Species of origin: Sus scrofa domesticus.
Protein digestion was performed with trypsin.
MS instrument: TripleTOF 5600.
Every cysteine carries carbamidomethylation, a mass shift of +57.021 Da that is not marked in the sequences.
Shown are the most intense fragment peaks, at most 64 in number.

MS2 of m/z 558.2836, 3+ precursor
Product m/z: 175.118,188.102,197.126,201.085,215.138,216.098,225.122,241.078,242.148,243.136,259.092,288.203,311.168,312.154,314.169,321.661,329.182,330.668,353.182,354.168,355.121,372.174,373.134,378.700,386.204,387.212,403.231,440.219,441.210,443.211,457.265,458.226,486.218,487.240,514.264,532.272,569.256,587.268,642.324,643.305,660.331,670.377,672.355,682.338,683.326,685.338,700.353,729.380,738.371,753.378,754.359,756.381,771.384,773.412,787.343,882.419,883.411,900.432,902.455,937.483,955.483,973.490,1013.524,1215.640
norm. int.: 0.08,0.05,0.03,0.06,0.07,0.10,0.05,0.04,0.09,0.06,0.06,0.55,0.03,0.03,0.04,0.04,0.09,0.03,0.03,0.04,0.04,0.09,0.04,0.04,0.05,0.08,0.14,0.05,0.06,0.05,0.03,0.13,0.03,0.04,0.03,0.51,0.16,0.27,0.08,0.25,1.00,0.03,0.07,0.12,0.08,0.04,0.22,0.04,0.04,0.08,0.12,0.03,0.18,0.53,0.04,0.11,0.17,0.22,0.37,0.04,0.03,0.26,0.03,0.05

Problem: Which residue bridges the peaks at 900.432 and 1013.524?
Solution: A gap of 113.092 fits leucine or isoleucine (L/I), residue mass 113.084.

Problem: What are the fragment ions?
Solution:
ion	m/z
y1	175.118
y2	288.203
y3	403.231
y4	532.272
y5	660.331
y5++	330.668
y6	773.412
y6++	387.212
y7	902.455
y8	973.490
y10	1215.640
y12++	729.380
b2	216.098
b3	329.182
b4	458.226
b5	587.268
b6	700.353
b7	771.384
b8	900.432
b9	1013.524
y3-NH3	386.204
y4-H2O	514.264
y5-H2O	642.324
y5-NH3	643.305
y5-H2O++	321.661
y6-NH3	756.381
y6-NH3++	378.700
y7-NH3++	443.211
y8-H2O	955.483
b3-H2O	311.168
b3-NH3	312.154
b4-H2O	440.219
b5-H2O	569.256
b6-H2O	682.338
b6-NH3	683.326
b7-H2O	753.378
b7-NH3	754.359
b8-H2O	882.419
b8-NH3	883.411
a2	188.102
a6	672.355
TL internal	215.138
LE-H2O internal	225.122
LQ internal	242.148
LE internal	243.136
EE internal	259.092
EIA internal	314.169
LEE-H2O internal	354.168
LEE internal	372.174
QED internal	373.134
LQED internal	486.218

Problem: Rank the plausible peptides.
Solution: NTLEEIAELQEDIR - 99%

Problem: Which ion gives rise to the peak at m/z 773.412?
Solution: mz=773.412; ion=y6; description=the last 6 residues (LQEDIR), charge 1+

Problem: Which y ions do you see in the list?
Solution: y1, y2, y3, y4, y5, y6, y7, y8, y10 and y12.

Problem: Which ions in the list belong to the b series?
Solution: b2, b3, b4, b5, b6, b7, b8 and b9.